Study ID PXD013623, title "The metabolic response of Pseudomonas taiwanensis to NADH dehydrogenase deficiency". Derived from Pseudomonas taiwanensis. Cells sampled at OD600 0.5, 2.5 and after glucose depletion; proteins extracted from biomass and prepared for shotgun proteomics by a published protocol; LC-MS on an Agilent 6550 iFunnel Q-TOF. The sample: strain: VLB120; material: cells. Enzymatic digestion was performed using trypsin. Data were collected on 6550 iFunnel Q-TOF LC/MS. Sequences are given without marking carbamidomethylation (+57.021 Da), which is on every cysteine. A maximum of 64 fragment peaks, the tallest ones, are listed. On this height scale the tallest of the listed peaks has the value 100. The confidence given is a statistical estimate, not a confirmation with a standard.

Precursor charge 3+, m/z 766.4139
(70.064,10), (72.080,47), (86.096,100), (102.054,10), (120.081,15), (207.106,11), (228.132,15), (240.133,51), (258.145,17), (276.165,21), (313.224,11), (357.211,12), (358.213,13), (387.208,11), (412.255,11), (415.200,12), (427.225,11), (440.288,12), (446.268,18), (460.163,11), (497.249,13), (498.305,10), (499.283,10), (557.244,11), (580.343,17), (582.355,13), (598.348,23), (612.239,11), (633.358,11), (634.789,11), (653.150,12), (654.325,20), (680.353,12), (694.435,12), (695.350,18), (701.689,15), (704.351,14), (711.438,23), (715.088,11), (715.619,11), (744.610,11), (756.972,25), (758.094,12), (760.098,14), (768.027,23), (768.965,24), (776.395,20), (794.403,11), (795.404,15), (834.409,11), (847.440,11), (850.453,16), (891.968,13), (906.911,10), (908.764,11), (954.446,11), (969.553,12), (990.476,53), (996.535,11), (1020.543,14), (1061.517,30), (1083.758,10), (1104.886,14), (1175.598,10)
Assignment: GSIVAAVIGAVAGGLAGSAAEEGLTR
Probability: 90%
Modifications: none
Error: -8.2 ppm
Intensity explained: 47%
Backbone bonds with an ion: 11 of 25
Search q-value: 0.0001
Annotated peaks:
immonium V 72.080
immonium L/I 86.096
immonium E 102.054
int. GAV 228.132
b3-H2O 240.133
b3 258.145
y2 276.165
b4 357.211
y8-NH3^2 415.200
y4 446.268
b6 499.283
b7-H2O 580.343
b7 598.348
y15^2 680.353
y6 704.351
b8 711.438
y19^2 850.453
y10 990.476
y23^2 1020.543
y11 1061.517